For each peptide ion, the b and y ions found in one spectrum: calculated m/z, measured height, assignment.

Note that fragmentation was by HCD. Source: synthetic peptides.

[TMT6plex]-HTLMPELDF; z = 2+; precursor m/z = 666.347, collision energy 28
- 166.086;100 = y1
- 281.113;210 = y2
- 356.704;90 = b4(2+)
- 367.229;50 = b1
- 394.197;60 = y3
- 405.231;30 = b5(2+)
- 468.277;70 = b2
- 469.752;430 = b6(2+)
- 526.294;90 = b7(2+)
- 581.361;320 = b3
- 583.807;290 = b8(2+)
- 620.293;310 = y5
- 712.401;999 = b4
- 751.333;30 = y6
- 938.497;150 = b6
- 1051.581;60 = b7
- 1166.608;30 = b8

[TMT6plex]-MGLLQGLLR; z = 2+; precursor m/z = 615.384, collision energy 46
- 175.119;909 = y1
- 288.203;80 = y2
- 361.211;210 = b1
- 401.287;50 = y3
- 418.232;450 = b2
- 458.309;100 = y4
- 531.316;999 = b3
- 586.367;90 = y5
- 644.400;529 = b4
- 699.451;70 = y6
- 772.459;340 = b5
- 829.480;450 = b6
- 869.557;190 = y8
- 942.564;50 = b7

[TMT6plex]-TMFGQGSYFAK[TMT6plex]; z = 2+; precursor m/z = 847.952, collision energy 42
- 331.218;999 = b1
- 376.276;899 = y1
- 447.313;549 = y2
- 462.258;659 = b2
- 594.381;300 = y3
- 609.327;330 = b3
- 666.348;270 = b4
- 757.445;90 = y4
- 794.407;210 = b5
- 844.477;60 = y5
- 851.428;200 = b6
- 901.498;110 = y6
- 938.460;200 = b7
- 1086.578;90 = y8
- 1101.524;70 = b8

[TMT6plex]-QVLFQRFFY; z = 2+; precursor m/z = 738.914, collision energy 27
- 182.081;30 = y1
- 329.150;140 = y2
- 358.229;529 = b1
- 457.297;350 = b2
- 501.308;569 = b6(2+)
- 570.381;420 = b3
- 574.843;320 = b7(2+)
- 632.319;90 = y4
- 648.377;999 = b8(2+)
- 717.450;340 = b4
- 760.378;120 = y5
- 845.508;180 = b5
- 907.446;290 = y6
- 1020.530;450 = y7
- 1119.599;619 = y8

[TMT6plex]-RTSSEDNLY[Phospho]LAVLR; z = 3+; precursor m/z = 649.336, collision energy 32
- 175.119;250 = y1
- 193.639;10 = b1(2+)
- 244.163;10 = b2(2+)
- 287.679;10 = b3(2+)
- 288.203;120 = y2
- 331.195;20 = b4(2+)
- 386.271;10 = b1
- 387.271;80 = y3
- 395.716;130 = b5(2+)
- 453.230;999 = b6(2+)
- 458.309;160 = y4
- 464.257;40 = y7(2+)
- 510.251;300 = b7(2+)
- 566.793;210 = b8(2+)
- 571.393;230 = y5
- 688.308;310 = b9(2+)
- 744.850;180 = b10(2+)
- 780.369;300 = b11(2+)
- 780.869;230 = y13(2+)
- 790.426;20 = b5
- 814.422;220 = y6
- 829.903;90 = b12(2+)
- 886.445;40 = b13(2+)
- 905.453;40 = b6
- 927.506;100 = y7
- 1019.496;50 = b7
- 1041.549;230 = y8
- 1156.576;40 = y9

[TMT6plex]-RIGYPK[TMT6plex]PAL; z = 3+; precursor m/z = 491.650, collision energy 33
- 132.102;50 = y1
- 193.639;110 = b1(2+)
- 203.139;90 = y2
- 278.692;90 = b3(2+)
- 300.192;999 = y3
- 360.224;240 = b4(2+)
- 377.755;130 = y5(2+)
- 408.750;80 = b5(2+)
- 556.377;30 = b3
- 587.379;949 = b6(2+)
- 657.450;170 = y4
- 671.424;80 = b8(2+)
- 719.440;90 = b4
- 754.502;270 = y5
- 1087.671;20 = y8

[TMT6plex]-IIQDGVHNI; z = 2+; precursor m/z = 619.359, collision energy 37
- 132.102;30 = y1
- 246.145;120 = y2
- 343.254;320 = b1
- 383.204;290 = y3
- 456.338;240 = b2
- 496.790;310 = b7(2+)
- 539.294;70 = y5
- 553.811;200 = b8(2+)
- 584.397;140 = b3
- 699.424;430 = b4
- 756.445;889 = b5
- 855.514;999 = b6
- 992.573;20 = b7

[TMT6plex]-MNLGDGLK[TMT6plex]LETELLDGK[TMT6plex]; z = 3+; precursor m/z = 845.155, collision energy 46
- 361.211;400 = b1
- 376.276;260 = y1
- 433.297;999 = y2
- 475.254;509 = b2
- 548.324;230 = y3
- 588.338;140 = b3
- 644.378;160 = b8(2+)
- 645.359;90 = b4
- 661.408;130 = y4
- 700.920;50 = b9(2+)
- 760.386;480 = b5
- 765.442;80 = b10(2+)
- 774.492;90 = y5
- 802.487;50 = y10(2+)
- 815.966;30 = b11(2+)
- 817.408;220 = b6
- 880.487;60 = b12(2+)
- 887.540;20 = y12(2+)
- 930.492;140 = b7
- 1004.583;70 = y7
- 1133.625;50 = y8
- 1246.709;50 = y9

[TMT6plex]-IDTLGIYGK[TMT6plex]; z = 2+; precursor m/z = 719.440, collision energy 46
- 343.254;280 = b1
- 376.276;200 = y1
- 433.297;320 = y2
- 458.281;999 = b2
- 559.329;400 = b3
- 596.361;310 = y3
- 672.413;180 = b4
- 709.445;60 = y4
- 729.434;539 = b5
- 766.466;120 = y5
- 842.518;70 = b6
- 879.550;40 = y6
- 980.598;30 = y7
- 1095.625;20 = y8

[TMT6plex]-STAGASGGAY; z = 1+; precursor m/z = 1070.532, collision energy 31
- 317.202;280 = b1
- 418.250;410 = b2
- 454.193;50 = y5
- 489.287;599 = b3
- 546.308;619 = b4
- 582.252;50 = y7
- 617.346;999 = b5
- 653.289;30 = y8
- 704.378;629 = b6
- 754.337;40 = y9
- 761.399;410 = b7
- 818.421;719 = b8
- 889.458;899 = b9

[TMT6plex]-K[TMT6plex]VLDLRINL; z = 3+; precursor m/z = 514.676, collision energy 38
- 132.102;20 = y1
- 246.145;30 = y2
- 294.218;90 = b1(2+)
- 343.752;80 = b2(2+)
- 400.294;80 = b3(2+)
- 457.807;999 = b4(2+)
- 514.349;320 = b5(2+)
- 592.400;10 = b6(2+)
- 628.414;500 = y5
- 743.441;40 = y6
- 856.525;20 = y7
- 955.594;30 = y8